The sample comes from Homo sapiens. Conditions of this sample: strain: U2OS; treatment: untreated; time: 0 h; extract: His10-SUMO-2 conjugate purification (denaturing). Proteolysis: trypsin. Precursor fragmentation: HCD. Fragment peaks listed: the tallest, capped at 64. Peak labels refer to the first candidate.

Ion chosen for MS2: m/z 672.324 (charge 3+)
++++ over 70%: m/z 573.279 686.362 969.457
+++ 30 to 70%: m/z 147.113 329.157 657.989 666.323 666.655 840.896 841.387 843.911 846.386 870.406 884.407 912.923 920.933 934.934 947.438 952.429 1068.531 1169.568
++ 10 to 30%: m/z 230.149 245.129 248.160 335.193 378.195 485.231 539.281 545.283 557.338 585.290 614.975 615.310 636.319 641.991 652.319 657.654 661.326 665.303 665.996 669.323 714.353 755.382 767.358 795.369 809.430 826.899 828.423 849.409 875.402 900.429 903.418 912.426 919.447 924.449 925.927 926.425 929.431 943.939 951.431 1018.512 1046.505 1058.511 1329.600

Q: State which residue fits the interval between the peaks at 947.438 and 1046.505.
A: The observed gap, 99.067, agrees with the residue mass of valine (V), 99.068.

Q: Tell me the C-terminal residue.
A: K, lysine.

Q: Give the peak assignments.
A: y1 +K (147.11), y2 +T (248.16), y3 +S (335.19), y5 +GF (539.28), y7 +NR (809.43), y8 +C(+57.02) (969.46), y8 2+ (485.23), y9 +V (1068.53), y10 +T (1169.57), y10 2+ (585.29), y11 +C(+57.02) (1329.60), y11 2+ (665.30), y14 2+ +PFI (843.91), y15 3+ +R (614.98), b2 +(+43.01)-ER (329.16), b4 +PF (573.28), b5 +I (686.36), b6 +C(+57.02) (846.39), b7 +T (947.44), b8 +V (1046.51), b12 2+ (767.36), b13 2+ +F (840.90), b14 2+ +S (884.41), b15 2+ +T (934.93), y2-H2O (230.15), y8-NH3 (952.43), b7-H2O (929.43), b14-H2O 2+ (875.40), b15-H2O 2+ (925.93), b15-NH3 2+ (926.43), a4 (545.28), a7 (919.45), a8 (1018.51), prec-H2O 3+ (666.32), prec-NH3 3+ (666.66), int PF (245.13), y15 3+ M+1 (615.31)

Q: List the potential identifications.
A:
#1 (+43.01)-ERPFIC(+57.02)TVC(+57.02)NRGFSTK: confident